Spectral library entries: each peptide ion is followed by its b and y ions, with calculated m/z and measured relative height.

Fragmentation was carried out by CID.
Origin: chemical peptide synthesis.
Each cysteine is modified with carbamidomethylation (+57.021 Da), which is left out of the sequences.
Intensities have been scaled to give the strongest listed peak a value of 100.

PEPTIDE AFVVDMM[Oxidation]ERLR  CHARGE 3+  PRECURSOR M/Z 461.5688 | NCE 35
175.119 1 y1
219.113 14 b2
287.177 1 y4^2
288.203 1 y2
318.181 6 b3
417.250 4 b4
426.215 3 y6^2
444.304 12 y3
483.728 6 y7^2
532.277 1 b5
533.263 22 y8^2
548.252 1 b9^2
582.797 100 y9^2
656.331 2 y10^2
663.317 3 b6
720.382 1 y5
810.352 1 b7
851.423 1 y6
939.395 1 b8
966.450 1 y7

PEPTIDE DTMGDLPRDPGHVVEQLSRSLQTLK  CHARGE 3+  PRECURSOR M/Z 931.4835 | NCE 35
260.197 1 y2
345.213 1 y6^2
348.122 1 b3
361.245 4 y3
405.144 1 b4
423.264 1 y7^2
489.303 2 y4
501.221 1 b9^2
520.171 2 b5
523.322 1 y9^2
578.259 1 b11^2
587.351 4 y10^2
602.387 2 y5
633.255 7 b6
646.788 8 b12^2
651.872 2 y11^2
689.419 4 y6
696.322 13 b13^2
701.407 4 y12^2
730.308 1 b7
745.856 6 b14^2
750.941 2 y13^2
810.378 12 b15^2
819.470 5 y14^2
845.520 20 y7
874.407 15 b16^2
886.409 15 b8
932.552 1 y8
954.021 1 y17^2
974.465 2 b18^2
1001.436 100 b9
1045.636 7 y9
1052.516 9 b19^2
1080.598 9 y19^2
1098.488 3 b10
1137.140 4 y20^2
1152.574 21 b21^2
1155.510 7 b11
1173.695 6 y10
1194.653 3 y21^2
1216.603 23 b22^2
1267.127 9 b23^2
1288.684 1 y23^2
1292.569 3 b12
1302.738 11 y11
1391.637 1 b13
1401.806 6 y12
1490.706 1 b14
1500.874 2 y13
1619.748 2 b15
1637.933 1 y14
1747.807 1 b16
1792.008 1 y16
1860.891 1 b17
1907.035 1 y17
1947.923 1 b18

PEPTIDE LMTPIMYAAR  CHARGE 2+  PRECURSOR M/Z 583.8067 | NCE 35
175.119 1 y1
245.132 24 b2
246.156 4 y2
317.193 4 y3
346.180 39 b3
362.694 1 y6^2
411.221 14 y7^2
443.232 1 b4
461.744 77 y8^2
480.257 6 y4
527.265 2 y9^2
556.316 8 b5
611.297 6 y5
687.357 3 b6
724.381 5 y6
821.434 100 y7
850.420 3 b7
921.457 2 b8
922.482 75 y8
992.494 2 b9
1053.522 1 y9

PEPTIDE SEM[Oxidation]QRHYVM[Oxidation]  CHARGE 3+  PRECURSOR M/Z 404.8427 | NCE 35
166.053 19 y1
217.082 7 b2
265.122 3 y2
283.126 1 y4^2
324.642 4 b5^2
361.176 4 y5^2
364.117 4 b3
393.172 19 b6^2
425.205 6 y6^2
428.185 2 y3
474.703 20 b7^2
492.176 23 b4
498.723 39 y7^2
524.237 100 b8^2
563.244 10 y8^2
565.244 1 y4
648.277 1 b5
721.345 1 y5
849.404 1 y6
948.399 1 b7

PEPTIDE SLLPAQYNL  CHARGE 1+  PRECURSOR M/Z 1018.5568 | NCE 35
314.207 1 b3
409.208 1 y3
411.260 1 b4
482.297 1 b5
537.267 3 y4
608.304 1 y5
610.356 6 b6
705.357 100 y6
773.419 14 b7
818.441 20 y7
887.462 10 b8

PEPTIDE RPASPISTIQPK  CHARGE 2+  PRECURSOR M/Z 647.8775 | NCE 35
244.166 23 y2
254.161 1 b2
311.687 1 b6^2
325.198 1 b3
337.198 1 y6^2
355.203 9 b7^2
372.224 2 y3
393.740 1 y7^2
405.727 2 b8^2
412.230 2 b4
462.269 2 b9^2
485.308 1 y4
485.782 1 y9^2
509.283 1 b5
526.298 1 b10^2
569.827 1 y11^2
574.825 1 b11^2
586.356 1 y5
622.367 7 b6
673.388 2 y6
709.399 3 b7
786.472 1 y7
810.447 9 b8
883.525 2 y8
923.531 22 b9
970.557 1 y9
1041.594 1 y10
1051.589 100 b10
1138.647 7 y11
1148.642 1 b11

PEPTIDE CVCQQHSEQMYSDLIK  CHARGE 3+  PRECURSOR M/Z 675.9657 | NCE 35
260.106 7 b2
260.197 7 y2
288.174 1 y5^2
369.705 1 y6^2
373.281 3 y3
407.160 2 b6^2
420.137 4 b3
435.225 1 y7^2
450.676 1 b7^2
488.308 2 y4
499.255 2 y8^2
515.197 6 b8^2
548.196 2 b4
575.340 7 y5
579.227 9 b9^2
607.292 2 y10^2
644.747 9 b10^2
676.254 1 b5
726.279 4 b11^2
738.403 14 y6
739.851 7 y12^2
769.795 2 b12^2
803.880 7 y13^2
813.313 2 b6
827.308 5 b13^2
869.444 12 y7
883.850 100 b14^2
883.895 100 y14^2
900.345 1 b7
933.430 4 y15^2
997.502 6 y8
1029.388 3 b8
1126.545 2 y9
1157.446 1 b9
1213.577 4 y10
1288.487 1 b10
1350.636 1 y11
1451.550 1 b11
1478.694 1 y12

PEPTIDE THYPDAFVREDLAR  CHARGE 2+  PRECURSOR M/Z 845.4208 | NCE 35
239.114 6 b2
246.156 2 y2
359.240 67 y3
402.177 82 b3
416.685 4 b7^2
466.219 1 b8^2
474.267 21 y4
499.230 10 b4
503.277 4 y8^2
538.796 79 y9^2
544.270 7 b9^2
596.309 8 y10^2
603.310 15 y5
608.791 3 b10^2
614.257 29 b5
644.836 54 y11^2
666.304 10 b11^2
685.294 6 b6
726.367 48 y12^2
758.365 11 b13^2
759.411 12 y6
794.897 15 y13^2
832.362 4 b7
858.479 9 y7
931.431 4 b8
1005.548 4 y8
1076.585 100 y9
1087.532 7 b9
1191.612 4 y10
1216.575 21 b10
1288.664 26 y11
1331.601 98 b11
1444.686 9 b12
1451.728 7 y12
1515.723 29 b13

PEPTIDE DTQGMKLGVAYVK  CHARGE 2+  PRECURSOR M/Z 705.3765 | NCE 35
246.181 14 y2
331.152 3 b6^2
345.140 2 b3
402.162 13 b4
409.245 13 y3
416.205 2 b8^2
439.279 4 y8^2
465.739 4 b9^2
480.282 24 y4
501.258 6 b10^2
533.202 12 b5
533.310 12 y10^2
579.350 6 y5
582.790 4 b11^2
597.339 15 y11^2
632.324 15 b12^2
636.372 34 y6
647.863 100 y12^2
661.297 5 b6
749.456 35 y7
774.381 13 b7
831.403 5 b8
877.551 31 y8
930.471 11 b9
1001.508 21 b10
1008.591 12 y9
1065.613 38 y10
1164.572 22 b11
1193.671 1 y11
1263.640 23 b12

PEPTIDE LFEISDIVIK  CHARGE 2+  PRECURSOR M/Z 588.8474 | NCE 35
260.197 4 y2
261.160 31 b2
294.192 1 y5^2
337.708 1 y6^2
359.265 6 y3
390.202 25 b3
458.771 4 y8^2
472.349 4 y4
503.286 13 b4
532.305 8 y9^2
674.408 45 y6
705.345 2 b6
787.492 40 y7
818.429 3 b7
916.535 100 y8
917.498 47 b8
1030.582 7 b9
1063.603 4 y9

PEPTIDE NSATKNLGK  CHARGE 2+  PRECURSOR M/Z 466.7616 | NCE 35
147.113 8 y1
202.082 33 b2
204.134 18 y2
216.134 1 y4^2
273.119 19 b3
280.182 1 y5^2
308.656 2 b6^2
317.218 6 y3
330.706 7 y6^2
365.198 3 b7^2
366.224 48 y7^2
374.167 25 b4
393.709 8 b8^2
409.740 100 y8^2
431.261 35 y4
502.262 4 b5
559.356 99 y5
616.305 7 b6
660.404 85 y6
729.389 12 b7
731.441 75 y7
786.410 27 b8
818.473 7 y8

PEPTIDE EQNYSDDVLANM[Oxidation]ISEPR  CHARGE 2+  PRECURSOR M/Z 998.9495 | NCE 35
272.172 1 y2
372.151 1 b3
401.214 13 y3
467.227 1 y8^2
488.246 27 y4
535.215 3 b4
573.303 1 y10^2
601.330 16 y5
622.247 1 b5
630.816 1 y11^2
688.330 1 y12^2
731.846 1 y13^2
737.274 2 b6
748.366 15 y6
852.301 4 b7
862.409 62 y7
870.399 7 y15^2
933.446 100 y8
934.428 61 y16^2
951.369 13 b8
1046.530 84 y9
1064.453 17 b9
1135.490 15 b10
1145.598 11 y10
1249.533 4 b11
1260.625 11 y11
1375.652 9 y12
1396.568 4 b12
1462.684 19 y13
1509.653 10 b13
1596.685 7 b14
1625.748 4 y14
1725.727 16 b15
1739.791 2 y15
1822.780 1 b16
1867.849 1 y16